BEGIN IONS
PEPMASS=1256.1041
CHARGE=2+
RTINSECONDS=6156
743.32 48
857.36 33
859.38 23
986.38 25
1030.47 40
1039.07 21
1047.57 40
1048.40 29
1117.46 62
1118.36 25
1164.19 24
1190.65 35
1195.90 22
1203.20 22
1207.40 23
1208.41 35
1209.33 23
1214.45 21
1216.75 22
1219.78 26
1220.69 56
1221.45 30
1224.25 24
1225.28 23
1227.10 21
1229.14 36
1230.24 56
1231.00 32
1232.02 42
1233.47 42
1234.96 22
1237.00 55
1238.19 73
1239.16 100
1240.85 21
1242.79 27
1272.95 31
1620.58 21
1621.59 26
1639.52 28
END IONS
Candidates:
1. SVSQLMNLMDQFMENPLLSASR (60%)
Neutral mass: 2510.194 Da
Marked peaks:
743.32 y(7)
857.36 y(8)
1117.46 y(10)
1620.58 y(14)-H2O
1621.59 y(14)-NH3
986.38 y(9) or b(9)-H2O
1118.36 y(10) 13C

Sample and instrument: Enzymatic digestion was performed using trypsin. Precursors were fragmented using CID. The fragment scans are low resolution (about ±0.5 m/z).